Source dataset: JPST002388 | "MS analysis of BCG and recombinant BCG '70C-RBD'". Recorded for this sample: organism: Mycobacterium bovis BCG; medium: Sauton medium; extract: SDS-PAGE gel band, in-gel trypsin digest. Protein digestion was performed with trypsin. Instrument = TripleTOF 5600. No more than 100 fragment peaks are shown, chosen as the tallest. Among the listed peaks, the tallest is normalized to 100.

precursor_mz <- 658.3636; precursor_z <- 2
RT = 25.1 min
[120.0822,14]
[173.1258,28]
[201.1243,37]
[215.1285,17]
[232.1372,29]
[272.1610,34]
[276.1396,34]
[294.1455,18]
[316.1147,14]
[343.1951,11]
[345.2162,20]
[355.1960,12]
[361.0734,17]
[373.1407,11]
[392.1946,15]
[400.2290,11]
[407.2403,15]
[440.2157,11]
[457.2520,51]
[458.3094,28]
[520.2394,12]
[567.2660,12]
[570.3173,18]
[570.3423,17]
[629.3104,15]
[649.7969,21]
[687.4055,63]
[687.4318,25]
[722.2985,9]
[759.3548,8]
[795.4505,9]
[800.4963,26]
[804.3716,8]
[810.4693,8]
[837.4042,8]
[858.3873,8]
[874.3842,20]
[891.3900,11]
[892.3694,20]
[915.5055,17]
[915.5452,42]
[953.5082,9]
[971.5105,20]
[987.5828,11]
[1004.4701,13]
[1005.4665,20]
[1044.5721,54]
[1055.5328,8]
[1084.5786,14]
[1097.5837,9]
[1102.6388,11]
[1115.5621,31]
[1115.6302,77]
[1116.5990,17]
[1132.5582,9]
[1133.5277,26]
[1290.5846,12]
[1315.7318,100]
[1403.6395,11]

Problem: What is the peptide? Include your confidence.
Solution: SIAEDITQLIGR
Confidence: 99%
Not ruled out: nothing close

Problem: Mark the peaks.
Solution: 173.13 = a2, 201.12 = b2, 232.14 = y2, 272.16 = b3, 316.11 = int AED, 343.20 = int ITQ, 458.31 = y4, 629.31 = b6, 687.41 = y6, 800.50 = y7, 953.51 = b9-H2O, 971.51 = b9, 1044.57 = y9, 1084.58 = b10, 1097.58 = y10-H2O